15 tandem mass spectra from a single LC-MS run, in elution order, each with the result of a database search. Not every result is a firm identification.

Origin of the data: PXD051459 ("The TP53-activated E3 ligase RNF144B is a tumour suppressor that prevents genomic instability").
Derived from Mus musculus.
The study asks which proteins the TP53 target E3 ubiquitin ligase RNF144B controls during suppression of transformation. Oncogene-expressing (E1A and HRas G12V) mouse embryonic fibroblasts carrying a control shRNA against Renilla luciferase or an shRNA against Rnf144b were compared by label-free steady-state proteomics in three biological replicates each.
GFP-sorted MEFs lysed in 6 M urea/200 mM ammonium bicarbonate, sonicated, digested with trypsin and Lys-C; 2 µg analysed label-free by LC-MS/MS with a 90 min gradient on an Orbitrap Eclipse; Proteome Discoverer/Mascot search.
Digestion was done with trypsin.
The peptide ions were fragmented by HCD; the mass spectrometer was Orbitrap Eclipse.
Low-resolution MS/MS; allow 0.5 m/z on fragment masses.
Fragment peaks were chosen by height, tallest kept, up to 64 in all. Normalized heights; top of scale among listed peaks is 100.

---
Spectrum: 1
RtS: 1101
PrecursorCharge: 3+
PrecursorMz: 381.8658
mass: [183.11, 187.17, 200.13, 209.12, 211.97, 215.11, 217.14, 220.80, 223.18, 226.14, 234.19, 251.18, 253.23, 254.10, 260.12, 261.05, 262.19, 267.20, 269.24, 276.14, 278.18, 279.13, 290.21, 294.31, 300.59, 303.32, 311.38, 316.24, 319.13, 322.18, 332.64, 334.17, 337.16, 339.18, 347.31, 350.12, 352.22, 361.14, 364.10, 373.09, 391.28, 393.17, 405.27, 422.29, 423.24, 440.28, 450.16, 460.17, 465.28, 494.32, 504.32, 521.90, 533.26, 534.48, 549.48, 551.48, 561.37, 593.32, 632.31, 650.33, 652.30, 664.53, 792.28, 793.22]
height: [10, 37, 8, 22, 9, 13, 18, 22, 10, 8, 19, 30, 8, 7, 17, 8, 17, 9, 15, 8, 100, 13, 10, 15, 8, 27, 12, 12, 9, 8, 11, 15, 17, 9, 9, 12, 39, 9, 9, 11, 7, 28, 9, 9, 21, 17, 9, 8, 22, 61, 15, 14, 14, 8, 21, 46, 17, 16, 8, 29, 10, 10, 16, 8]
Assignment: TLHAQVTDMK
Estimated probability: 0.99
PTMs: none
Formula: C48H82N14O16S
Calculated mass: 1142.5754 Da
Precursor error: +0.2 ppm
Ions assigned:
y2	278.18
y4	494.32
b5	551.48
b3	352.22
a2	187.17
b6	650.33
y3	393.17
y8^2	465.28
b4	423.24
y2-H2O	260.12
y5	593.32
b3-H2O	334.17
b5-H2O	533.26
y9^2	521.90
b2	215.11
y6^2	361.14
b4-H2O	405.27
b5^2	276.14
b6-H2O	632.31

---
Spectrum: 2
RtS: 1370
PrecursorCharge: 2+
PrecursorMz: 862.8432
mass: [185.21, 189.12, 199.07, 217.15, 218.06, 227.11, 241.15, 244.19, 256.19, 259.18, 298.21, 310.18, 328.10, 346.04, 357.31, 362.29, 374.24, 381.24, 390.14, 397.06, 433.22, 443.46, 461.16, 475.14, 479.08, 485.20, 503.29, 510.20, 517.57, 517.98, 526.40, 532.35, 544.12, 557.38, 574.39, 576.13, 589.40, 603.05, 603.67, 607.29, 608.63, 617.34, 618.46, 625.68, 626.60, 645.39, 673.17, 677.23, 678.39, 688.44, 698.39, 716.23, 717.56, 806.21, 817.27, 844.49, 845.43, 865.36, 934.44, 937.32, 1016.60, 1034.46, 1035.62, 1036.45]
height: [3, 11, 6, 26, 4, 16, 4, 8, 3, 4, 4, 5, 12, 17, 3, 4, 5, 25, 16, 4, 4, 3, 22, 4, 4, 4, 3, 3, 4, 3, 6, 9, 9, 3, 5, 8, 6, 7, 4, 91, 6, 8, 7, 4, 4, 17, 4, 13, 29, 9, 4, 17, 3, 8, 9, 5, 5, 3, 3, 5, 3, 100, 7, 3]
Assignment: SEESEEPMETDQN(deam)AK
Estimated probability: 0.85
Alternative assignments: SEESEEPMETDQ(deam)NAK (0.15)
PTMs: deamidation on N13
Formula: C67H105N17O34S
Calculated mass: 1723.6731 Da
Precursor error: -0.7 ppm
Ions assigned under the best match:
y9	1034.46
b2	217.15
y4	461.16
b3	346.04
y6	677.23
b3-H2O	328.10
a2	189.12
b5-H2O	544.12
y5	576.13
y7	806.21
y9 13C	1035.62
b2-H2O	199.07
y8	937.32
b4	433.22
b6-H2O	673.17

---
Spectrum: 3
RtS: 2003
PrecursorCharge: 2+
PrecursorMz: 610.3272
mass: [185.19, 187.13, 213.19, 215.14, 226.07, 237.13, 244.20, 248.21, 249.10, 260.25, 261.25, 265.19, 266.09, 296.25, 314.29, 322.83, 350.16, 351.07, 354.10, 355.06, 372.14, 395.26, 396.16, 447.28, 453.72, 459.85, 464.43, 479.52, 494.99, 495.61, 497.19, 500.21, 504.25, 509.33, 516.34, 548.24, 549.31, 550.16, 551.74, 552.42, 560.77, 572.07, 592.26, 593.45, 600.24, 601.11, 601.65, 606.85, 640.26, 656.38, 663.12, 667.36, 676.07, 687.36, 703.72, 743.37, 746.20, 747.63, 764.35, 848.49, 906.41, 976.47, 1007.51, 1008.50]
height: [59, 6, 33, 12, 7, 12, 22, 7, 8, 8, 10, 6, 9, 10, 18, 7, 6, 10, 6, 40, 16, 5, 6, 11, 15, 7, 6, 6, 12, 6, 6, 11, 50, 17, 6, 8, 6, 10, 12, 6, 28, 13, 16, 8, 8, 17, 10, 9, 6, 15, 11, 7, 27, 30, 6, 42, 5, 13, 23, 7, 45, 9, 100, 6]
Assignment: VLTYSFHQPK
Estimated probability: 0.99
PTMs: none
Formula: C58H86N14O15
Calculated mass: 1218.6397 Da
Precursor error: +0.1 ppm
Ions assigned:
y8	1007.51
a2	185.19
y8^2	504.25
y7	906.41
y6	743.37
b2	213.19
y9^2	560.77
y2	244.20
b3	314.29
y4	509.33
y3 or y6^2	372.14
y7^2	453.72
y5	656.38
b3-H2O	296.25
prec-H2O^2	601.65
b8	976.47
b7	848.49
y8 13C	1008.50

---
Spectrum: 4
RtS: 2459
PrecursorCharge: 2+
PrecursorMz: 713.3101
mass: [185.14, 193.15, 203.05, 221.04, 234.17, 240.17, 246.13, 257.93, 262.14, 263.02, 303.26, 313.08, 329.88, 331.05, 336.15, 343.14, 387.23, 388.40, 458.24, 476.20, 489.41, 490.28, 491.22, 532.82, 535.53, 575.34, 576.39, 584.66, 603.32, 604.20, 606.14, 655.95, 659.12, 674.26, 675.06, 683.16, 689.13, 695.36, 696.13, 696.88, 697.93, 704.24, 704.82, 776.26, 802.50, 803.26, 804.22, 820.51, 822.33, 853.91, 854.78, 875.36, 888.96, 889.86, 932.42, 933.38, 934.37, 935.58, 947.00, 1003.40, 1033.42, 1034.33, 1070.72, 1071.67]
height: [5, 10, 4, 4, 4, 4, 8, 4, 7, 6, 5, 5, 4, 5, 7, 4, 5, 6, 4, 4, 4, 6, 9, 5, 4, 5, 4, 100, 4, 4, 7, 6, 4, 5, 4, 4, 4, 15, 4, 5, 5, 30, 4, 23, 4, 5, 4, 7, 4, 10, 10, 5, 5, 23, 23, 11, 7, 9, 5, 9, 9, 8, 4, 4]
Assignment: GYDSAGVGLDGGN(deam)DK
Estimated probability: 0.90
PTMs: deamidation on N13
Formula: C58H88N16O26
Calculated mass: 1424.6056 Da
Precursor error: +0.1 ppm
Ions assigned:
prec-H2O^2	704.24
y10	932.42
y8	776.26
y10 13C	933.38
a2	193.15
b10	935.58
y5	491.22
y11	1003.40
y2	262.14
b3	336.15
y6	606.14
b9	820.51
y9	875.36
b2-H2O	203.05
b5-H2O	476.20
b2	221.04
b9-H2O	802.50

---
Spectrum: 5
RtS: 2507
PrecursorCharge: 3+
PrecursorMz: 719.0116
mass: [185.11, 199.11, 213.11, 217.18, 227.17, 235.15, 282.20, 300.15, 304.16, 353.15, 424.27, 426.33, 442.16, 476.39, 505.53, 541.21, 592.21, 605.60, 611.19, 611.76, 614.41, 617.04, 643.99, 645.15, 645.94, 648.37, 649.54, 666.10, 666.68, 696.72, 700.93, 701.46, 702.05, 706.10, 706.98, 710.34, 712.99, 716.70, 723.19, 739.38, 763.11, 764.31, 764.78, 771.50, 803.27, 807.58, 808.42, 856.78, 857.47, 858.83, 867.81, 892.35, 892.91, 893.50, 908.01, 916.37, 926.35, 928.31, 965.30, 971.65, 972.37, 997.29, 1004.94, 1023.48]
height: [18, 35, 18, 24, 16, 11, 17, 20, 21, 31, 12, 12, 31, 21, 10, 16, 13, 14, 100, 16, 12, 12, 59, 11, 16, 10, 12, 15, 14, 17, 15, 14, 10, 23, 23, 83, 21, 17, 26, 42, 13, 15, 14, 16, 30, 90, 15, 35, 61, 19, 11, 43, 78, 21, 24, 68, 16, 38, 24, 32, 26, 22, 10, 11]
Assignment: DPSAAVSDLAGGAAHTESADRR as its M+1 isotope
Estimated probability: 0.90
PTMs: none
Formula: C86H140N30O35
Calculated mass: 2153.0097 Da
Ions assigned:
y16^2	807.58
y18^2	892.91
y19^2	928.31
b9 or y17^2	856.78
y8	971.65
b5	442.16
prec-H2O^3	712.99
b3	300.15
b2	213.11
b3-H2O	282.20
b6	541.21
y15^2	764.31
y12^2	614.41
b5-H2O	424.27
y20^3	648.37

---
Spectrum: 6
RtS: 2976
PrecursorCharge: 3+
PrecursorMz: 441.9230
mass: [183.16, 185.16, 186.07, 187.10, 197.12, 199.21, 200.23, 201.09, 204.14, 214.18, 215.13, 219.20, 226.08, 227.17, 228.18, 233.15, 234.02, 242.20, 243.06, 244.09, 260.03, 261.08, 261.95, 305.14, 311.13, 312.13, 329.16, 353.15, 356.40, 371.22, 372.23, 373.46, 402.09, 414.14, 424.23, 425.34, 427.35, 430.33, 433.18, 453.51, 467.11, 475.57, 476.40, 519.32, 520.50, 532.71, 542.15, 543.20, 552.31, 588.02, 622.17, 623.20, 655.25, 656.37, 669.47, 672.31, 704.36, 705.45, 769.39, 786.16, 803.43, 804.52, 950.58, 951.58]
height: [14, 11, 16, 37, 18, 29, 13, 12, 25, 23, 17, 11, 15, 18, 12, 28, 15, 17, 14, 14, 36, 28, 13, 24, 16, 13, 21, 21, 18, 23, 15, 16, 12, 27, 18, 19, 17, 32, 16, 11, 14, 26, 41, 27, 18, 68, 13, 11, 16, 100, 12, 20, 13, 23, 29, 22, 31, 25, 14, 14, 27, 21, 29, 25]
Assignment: no reliable match

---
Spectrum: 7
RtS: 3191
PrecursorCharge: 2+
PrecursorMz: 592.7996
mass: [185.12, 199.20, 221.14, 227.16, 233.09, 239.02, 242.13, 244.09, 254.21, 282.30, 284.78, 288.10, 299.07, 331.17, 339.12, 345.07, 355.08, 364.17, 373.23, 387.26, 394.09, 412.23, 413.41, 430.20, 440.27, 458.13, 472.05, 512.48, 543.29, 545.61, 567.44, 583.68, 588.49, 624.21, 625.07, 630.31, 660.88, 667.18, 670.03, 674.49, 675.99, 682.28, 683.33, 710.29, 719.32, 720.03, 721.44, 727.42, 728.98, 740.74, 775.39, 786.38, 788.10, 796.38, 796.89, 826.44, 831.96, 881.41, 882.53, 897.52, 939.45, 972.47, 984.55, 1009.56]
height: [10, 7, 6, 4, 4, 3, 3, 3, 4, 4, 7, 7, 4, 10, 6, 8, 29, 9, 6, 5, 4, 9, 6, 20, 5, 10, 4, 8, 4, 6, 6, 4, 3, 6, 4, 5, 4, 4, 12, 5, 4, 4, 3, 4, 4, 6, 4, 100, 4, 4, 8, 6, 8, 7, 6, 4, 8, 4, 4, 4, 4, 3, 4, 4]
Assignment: N(deam)GDGLPSAVTPR
Estimated probability: 0.98
PTMs: deamidation on N1
Formula: C49H81N15O19
Calculated mass: 1183.5833 Da
Precursor error: +1.1 ppm
Ions assigned:
y7	727.42
y3-H2O or y7-H2O^2	355.08
a5	430.20
b5	458.13
y7^2	364.17
b4	345.07
b3	288.10
b7-H2O	624.21
y3	373.23
y6	630.31
y9	897.52
y5	543.29
y2-H2O	254.21

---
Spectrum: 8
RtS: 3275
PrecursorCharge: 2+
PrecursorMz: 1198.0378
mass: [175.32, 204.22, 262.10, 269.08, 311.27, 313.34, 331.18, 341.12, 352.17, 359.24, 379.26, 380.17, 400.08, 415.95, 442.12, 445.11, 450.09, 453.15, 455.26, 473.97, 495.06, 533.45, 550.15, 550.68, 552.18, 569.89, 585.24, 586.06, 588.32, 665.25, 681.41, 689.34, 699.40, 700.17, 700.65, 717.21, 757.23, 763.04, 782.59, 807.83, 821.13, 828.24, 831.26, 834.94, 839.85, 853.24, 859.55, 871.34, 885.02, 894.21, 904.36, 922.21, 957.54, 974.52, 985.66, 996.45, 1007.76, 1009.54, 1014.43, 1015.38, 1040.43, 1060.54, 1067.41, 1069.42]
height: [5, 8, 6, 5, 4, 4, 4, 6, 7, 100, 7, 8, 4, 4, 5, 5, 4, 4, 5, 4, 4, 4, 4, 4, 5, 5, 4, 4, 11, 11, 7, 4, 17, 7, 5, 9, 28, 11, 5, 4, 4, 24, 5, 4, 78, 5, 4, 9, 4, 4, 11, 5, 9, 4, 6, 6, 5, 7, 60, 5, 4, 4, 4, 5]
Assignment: SGIGTGDEPGPQGLN(deam)GEAGPEDPSR
Estimated probability: 0.98
PTMs: deamidation on N15
Formula: C97H151N29O42
Calculated mass: 2394.0571 Da
Precursor error: +1.6 ppm
Ions assigned:
y3	359.24
y17^2	839.85
y10	1014.43
y7	757.23
y8	828.24
b8-H2O	699.40
y15^2	763.04
y18^2	904.36
b7	588.32
b8	717.21
y9	957.54
b10	871.34
y10-H2O	996.45
y3-H2O	341.12
y2	262.10
y10 13C	1015.38
b6-H2O	455.26
b10-H2O	853.24
a6	445.11
y5-H2O	585.24
a8	689.34

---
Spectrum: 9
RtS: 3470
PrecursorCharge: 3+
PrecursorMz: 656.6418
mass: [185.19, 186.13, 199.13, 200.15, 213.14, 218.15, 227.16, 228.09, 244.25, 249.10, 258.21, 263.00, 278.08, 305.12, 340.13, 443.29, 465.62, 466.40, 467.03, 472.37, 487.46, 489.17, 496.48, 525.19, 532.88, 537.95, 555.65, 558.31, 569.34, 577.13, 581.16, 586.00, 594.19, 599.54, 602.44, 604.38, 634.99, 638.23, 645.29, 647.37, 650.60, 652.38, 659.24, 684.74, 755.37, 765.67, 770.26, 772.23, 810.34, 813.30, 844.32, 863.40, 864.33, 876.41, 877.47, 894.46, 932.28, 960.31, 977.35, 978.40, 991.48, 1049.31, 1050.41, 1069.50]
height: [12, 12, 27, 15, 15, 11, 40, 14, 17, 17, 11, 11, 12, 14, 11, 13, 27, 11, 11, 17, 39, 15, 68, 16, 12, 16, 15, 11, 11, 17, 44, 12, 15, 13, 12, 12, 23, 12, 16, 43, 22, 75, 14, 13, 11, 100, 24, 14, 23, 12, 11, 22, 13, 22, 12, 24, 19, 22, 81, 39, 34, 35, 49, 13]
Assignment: YLYHGN(deam)NNPELAFESAK
Estimated probability: 0.45
Alternative assignments: YLYHGNN(deam)NPELAFESAK (0.45); YLYHGNNN(deam)PELAFESAK (0.05)
Ions assigned under the best match:
b8	977.35
y6	652.38
y9^2	496.48
y5	581.16
y9-H2O^2	487.46
b8 13C	978.40
y9	991.48
y8	894.46
b7	863.40
a2	249.10
b9^2	537.95
b8^2	489.17
y3	305.12
b7 13C	864.33
b10^2 or y16^3	602.44
y2	218.15

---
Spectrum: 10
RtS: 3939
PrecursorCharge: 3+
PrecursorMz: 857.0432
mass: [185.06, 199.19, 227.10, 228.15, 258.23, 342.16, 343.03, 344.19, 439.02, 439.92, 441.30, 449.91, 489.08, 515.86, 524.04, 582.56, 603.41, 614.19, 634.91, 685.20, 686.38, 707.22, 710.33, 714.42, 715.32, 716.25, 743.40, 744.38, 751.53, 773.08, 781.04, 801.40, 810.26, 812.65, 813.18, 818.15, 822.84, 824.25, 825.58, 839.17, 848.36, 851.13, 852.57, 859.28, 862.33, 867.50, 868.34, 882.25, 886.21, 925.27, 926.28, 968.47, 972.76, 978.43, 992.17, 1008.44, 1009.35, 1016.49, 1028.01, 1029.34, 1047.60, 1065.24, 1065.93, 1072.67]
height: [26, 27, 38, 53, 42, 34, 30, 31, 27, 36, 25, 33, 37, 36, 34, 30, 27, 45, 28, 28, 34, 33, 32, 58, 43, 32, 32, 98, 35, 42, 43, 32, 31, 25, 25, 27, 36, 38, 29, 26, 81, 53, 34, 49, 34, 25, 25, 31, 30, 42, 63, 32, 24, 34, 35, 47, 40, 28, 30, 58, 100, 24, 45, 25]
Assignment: RAQC(cam)YMDTEQFEEAVRDYEK as its M+1 isotope
Estimated probability: 0.90
Alternative assignments: LRTQDSC(cam)FEEAVFFM(ox)GNASC(cam)LA (0.05)
PTMs: carbamidomethylation on C4
Formula: C108H162N30O39S2
Calculated mass: 2567.1057 Da
Ions assigned under the best match:
b2	228.15
y18^3	781.04
b7	925.27
y13^2	822.84
y11^2	707.22
y5	710.33
b6	810.26
y16^3	685.20
y3	439.02
b17^2	1065.24

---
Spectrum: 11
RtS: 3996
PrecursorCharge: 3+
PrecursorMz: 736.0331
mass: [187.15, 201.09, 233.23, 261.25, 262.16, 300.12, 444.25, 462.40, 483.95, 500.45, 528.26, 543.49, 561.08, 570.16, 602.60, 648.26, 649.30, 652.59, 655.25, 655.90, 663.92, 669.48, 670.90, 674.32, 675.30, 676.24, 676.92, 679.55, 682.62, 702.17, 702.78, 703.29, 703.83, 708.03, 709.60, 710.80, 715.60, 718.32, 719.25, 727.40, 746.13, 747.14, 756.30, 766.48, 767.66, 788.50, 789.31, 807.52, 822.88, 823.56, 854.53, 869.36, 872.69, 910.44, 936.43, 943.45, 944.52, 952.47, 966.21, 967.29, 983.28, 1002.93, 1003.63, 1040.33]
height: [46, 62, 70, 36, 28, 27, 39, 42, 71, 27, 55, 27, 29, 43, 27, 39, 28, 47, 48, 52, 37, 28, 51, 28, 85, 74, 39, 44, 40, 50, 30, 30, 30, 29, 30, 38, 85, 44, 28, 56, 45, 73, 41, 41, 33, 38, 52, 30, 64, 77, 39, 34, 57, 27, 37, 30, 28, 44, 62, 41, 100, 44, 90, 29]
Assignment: TVC(cam)TVLEVEC(cam)THGAVFVAGR as its M+1 isotope
Estimated probability: 0.85
Alternative assignments: something else (0.15)
PTMs: carbamidomethylation on C3 and carbamidomethylation on C10
Formula: C94H153N27O30S2
Calculated mass: 2204.0718 Da
Ions assigned:
b12^2	715.60
y15^2	822.88
b2	201.09
y16^2	872.69
y13^2 or y19^3	702.17
y12^2	652.59
y18^2	1002.93
y14^2	766.48
y6	648.26
b5	561.08
b6	674.32

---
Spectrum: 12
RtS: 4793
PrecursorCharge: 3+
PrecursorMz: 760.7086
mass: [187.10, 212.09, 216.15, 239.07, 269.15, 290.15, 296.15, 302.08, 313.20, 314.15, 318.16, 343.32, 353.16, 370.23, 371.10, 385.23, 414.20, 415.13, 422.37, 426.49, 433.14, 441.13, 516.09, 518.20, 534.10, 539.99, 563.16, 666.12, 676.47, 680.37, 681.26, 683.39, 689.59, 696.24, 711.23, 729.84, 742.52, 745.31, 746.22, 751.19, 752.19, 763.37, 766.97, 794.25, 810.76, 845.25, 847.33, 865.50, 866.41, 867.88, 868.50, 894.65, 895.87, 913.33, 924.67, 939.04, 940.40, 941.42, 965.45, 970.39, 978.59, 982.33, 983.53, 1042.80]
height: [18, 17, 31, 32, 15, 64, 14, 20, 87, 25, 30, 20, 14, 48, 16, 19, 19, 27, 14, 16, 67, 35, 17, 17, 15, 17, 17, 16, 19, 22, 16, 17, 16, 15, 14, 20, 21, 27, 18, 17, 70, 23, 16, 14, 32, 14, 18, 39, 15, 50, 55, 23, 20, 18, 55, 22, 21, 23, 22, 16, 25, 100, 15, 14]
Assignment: MWDLN(deam)SNQAIQIAQHDAPVK
Estimated probability: 0.65
Alternative assignments: MWDLNSN(deam)QAIQIAQHDAPVK (0.25)
Ions assigned under the best match:
y18^2	982.33
b3	433.14
a2	290.15
y17^2	924.67
y16^2	867.88
y8	865.50
y15^2	810.76
b2	318.16
b3-H2O	415.13
y9	978.59
y3	343.32
y4	414.20
y14^2	766.97
y8 13C	866.41
y7	794.25
b7-NH3	845.25

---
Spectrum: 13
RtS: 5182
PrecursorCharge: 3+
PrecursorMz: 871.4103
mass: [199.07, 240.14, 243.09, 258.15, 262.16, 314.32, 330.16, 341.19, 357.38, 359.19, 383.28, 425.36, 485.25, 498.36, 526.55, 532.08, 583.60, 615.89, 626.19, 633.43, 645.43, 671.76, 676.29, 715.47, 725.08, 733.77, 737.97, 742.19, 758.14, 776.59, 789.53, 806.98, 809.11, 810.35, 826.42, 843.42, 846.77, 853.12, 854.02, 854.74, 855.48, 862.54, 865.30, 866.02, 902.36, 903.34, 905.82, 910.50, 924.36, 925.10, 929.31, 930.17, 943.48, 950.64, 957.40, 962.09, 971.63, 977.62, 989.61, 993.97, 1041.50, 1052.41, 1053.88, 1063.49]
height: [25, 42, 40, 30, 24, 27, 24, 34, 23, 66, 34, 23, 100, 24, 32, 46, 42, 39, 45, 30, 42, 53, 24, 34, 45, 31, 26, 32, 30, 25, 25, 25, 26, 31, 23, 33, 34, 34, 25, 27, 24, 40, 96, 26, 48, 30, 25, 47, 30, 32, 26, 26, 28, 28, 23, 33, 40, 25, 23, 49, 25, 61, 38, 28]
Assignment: KETPGLYC(cam)LLGDVLQDHSC(cam)YDK as its M+1 isotope
Estimated probability: 0.95
PTMs: carbamidomethylation on C8 and carbamidomethylation on C19
Formula: C113H175N29O38S2
Calculated mass: 2610.2094 Da
Ions assigned:
prec-H2O^3	865.30
b3	359.19
y8	1052.41
b16^2	902.36
b9^2	532.08
b6	626.19
y7	924.36
b2	258.15
y6	809.11
b7	789.53
y2	262.16
y3	425.36

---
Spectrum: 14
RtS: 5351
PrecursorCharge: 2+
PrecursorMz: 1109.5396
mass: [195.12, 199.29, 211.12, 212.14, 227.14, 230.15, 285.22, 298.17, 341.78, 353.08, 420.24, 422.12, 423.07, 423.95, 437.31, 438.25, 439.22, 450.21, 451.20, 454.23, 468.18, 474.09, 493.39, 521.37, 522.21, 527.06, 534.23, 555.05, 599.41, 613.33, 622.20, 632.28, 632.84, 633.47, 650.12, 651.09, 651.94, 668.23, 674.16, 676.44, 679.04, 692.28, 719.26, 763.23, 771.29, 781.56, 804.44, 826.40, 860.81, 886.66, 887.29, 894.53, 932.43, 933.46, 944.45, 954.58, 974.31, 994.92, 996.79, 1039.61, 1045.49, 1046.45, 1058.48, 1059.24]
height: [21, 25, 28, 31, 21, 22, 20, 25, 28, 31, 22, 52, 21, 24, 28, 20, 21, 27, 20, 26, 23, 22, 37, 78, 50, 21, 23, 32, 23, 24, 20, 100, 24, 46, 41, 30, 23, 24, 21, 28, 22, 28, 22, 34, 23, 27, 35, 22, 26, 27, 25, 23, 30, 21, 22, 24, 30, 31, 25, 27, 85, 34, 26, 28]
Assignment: EPSGPAELIPSTSFATPLC(cam)DK as its M+1 isotope
Estimated probability: 0.90
PTMs: carbamidomethylation on C19
Formula: C97H153N23O34S
Calculated mass: 2216.0671 Da
Ions assigned:
y5	632.28
b6-H2O	521.37
y3	422.12
y7	804.44
b8-H2O	763.23
b4-H2O	353.08
b8	781.56
b5-H2O	450.21
b7	668.23
b5	468.18
b9	894.53
b2	227.14

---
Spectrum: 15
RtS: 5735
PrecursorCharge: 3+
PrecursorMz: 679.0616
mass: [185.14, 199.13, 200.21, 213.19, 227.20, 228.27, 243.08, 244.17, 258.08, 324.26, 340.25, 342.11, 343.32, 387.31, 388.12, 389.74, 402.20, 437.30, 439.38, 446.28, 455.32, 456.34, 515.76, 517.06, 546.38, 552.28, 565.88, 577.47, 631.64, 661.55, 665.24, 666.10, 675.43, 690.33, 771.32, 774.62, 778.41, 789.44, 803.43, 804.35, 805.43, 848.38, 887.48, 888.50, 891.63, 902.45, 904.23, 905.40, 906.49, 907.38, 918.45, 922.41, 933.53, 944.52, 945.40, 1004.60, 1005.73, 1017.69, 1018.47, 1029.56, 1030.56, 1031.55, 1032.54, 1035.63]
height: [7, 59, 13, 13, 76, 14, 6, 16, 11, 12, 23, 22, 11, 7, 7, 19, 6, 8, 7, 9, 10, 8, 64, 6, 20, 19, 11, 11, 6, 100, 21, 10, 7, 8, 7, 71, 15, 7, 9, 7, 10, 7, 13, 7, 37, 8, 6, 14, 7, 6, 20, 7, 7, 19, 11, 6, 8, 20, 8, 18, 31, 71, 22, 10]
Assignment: LLLPEDPLISGLLN(deam)SQALK
Estimated probability: 0.95
PTMs: deamidation on N14
Formula: C93H159N21O29
Calculated mass: 2034.1613 Da
Precursor error: +0.8 ppm
Ions assigned:
y6	661.55
b2	227.20
y10	1031.55
y7	774.62
a2	199.13
b8	891.63
b3	340.25
y10 13C	1032.54
y5	546.38
y9	944.52
b7^2	389.74
b7	778.41
y17^2	905.40
y8	887.48
y9 13C	945.40
b11-H2O^2	565.88
b4	437.30
y16^2	848.38
b9	1004.60
y2-NH3	243.08